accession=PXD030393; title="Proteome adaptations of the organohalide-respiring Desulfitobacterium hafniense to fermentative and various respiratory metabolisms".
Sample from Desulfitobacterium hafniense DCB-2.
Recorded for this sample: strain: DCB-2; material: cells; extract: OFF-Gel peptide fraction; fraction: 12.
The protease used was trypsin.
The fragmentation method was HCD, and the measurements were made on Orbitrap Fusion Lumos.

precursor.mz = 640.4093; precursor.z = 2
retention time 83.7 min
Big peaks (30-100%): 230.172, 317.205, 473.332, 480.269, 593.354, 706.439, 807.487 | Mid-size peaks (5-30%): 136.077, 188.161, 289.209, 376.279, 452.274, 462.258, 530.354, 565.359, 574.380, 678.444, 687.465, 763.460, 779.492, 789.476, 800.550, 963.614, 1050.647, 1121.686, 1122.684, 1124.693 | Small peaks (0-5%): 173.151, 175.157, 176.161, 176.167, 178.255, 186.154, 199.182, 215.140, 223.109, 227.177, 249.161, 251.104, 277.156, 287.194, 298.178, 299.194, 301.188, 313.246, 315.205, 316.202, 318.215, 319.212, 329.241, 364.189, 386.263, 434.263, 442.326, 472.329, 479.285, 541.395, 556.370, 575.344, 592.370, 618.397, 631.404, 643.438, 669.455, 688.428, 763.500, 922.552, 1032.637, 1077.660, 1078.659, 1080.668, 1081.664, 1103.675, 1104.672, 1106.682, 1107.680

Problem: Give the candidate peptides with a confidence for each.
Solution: {"[+229.1629]-SYLLTPK[+229.1629]": "99%"}

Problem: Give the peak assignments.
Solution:
y1+ 376.279
y2+ 473.332
y3+ 574.380
y4+ 687.465
y5+ 800.550
y6+ 963.614
b1+ 317.205
b2+ 480.269
b3+ 593.354
b4+ 706.439
b5+ 807.487
y3-H2O+ 556.370
y4-H2O+ 669.455
b2-H2O+ 462.258
b3-H2O+ 575.344
b4-H2O+ 688.428
b5-H2O+ 789.476
a1+ 289.209
a2+ 452.274
a3+ 565.359
a4+ 678.444
a5+ 779.492
precursor-H2O++ 631.404
internal-LL-CO 199.182
internal-LT 215.140
internal-LL 227.177
internal-YL-CO 249.161
internal-YL 277.156
Y immonium 136.077
cleaved tag 230.172

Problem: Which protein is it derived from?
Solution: Outer membrane efflux protein (Dhaf_4480, B8FWI3), residues 87 to 93.

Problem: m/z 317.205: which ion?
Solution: The ion observed at m/z 317.205 is b1+. It represents the first residue (S), charge 1+.